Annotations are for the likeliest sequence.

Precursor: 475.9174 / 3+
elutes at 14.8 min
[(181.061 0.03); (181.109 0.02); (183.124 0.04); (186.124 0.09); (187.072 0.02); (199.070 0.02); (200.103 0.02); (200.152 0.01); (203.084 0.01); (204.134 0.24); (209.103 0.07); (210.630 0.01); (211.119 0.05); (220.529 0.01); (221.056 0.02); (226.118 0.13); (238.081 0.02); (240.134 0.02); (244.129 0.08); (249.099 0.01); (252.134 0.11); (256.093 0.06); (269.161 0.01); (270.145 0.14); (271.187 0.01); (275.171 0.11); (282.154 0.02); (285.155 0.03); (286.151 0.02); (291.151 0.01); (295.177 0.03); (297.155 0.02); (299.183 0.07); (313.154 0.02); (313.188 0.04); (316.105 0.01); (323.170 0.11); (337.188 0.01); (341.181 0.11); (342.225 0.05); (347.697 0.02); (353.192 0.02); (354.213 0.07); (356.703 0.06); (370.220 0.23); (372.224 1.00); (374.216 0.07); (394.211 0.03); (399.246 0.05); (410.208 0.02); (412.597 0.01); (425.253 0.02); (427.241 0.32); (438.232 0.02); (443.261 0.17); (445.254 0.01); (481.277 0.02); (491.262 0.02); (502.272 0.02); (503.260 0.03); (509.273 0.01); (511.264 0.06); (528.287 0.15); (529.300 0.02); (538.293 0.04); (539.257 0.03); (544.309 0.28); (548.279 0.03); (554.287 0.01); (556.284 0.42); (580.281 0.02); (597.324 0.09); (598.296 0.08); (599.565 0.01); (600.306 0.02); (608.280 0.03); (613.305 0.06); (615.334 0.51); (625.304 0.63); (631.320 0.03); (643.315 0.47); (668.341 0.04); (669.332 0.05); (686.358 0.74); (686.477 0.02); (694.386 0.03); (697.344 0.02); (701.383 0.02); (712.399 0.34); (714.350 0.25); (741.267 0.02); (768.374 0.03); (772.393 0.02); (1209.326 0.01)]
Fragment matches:
y2 +GK	204.134
y3 +A	275.171
y4 +P	372.224
y5 +A	443.261
y6 +T	544.309
y8 +PA	712.399
y8^2	356.703
b3 +RAA	299.183
b4 +A	370.220
b5 +G	427.241
b6 +E	556.284
b7 +S	643.315
b8 +A	714.350
y2-H2O	186.124
y4-H2O	354.213
y8-H2O	694.386
y8-H2O^2	347.697
b2-NH3	211.119
b3-NH3	282.154
b4-NH3	353.192
b6-NH3	539.257
b7-H2O	625.304
b7-H2O^2	313.154
b15-H2O^2	631.320
a2	200.152
a3	271.187
a4	342.225
a5	399.246
a6	528.287
a8	686.358
internal-GE	187.072
internal-AAG	200.103
internal-PAG	226.118
internal-APA	240.134
internal-ATA	244.129
internal-PAT-H2O	252.134
internal-PAT	270.145
internal-APAG	297.155
internal-APAT	341.181
internal-PATAP	438.232
internal-PATAPA	509.273
ID: RAAAGESAPATAPAGK - highly likely, 90%
Mods: none
Theoretical neutral mass: 1424.7372 Da
Mass error: -4.8 ppm
Bonds covered: 11 of 15
Protein match: Elongation of fatty acids protein (LMXM_14_0660, E9APR1)
Residues: 266-281
Species: Leishmania mexicana
Measured neutral mass: 1424.730 Da
Order not shown by the fragments: R1-A3, P9-A10, G15-K16

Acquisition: Source organism: Leishmania mexicana MHOM/GT/2001/U1103. The proteins were cleaved with trypsin. These are HCD spectra acquired on Q Exactive.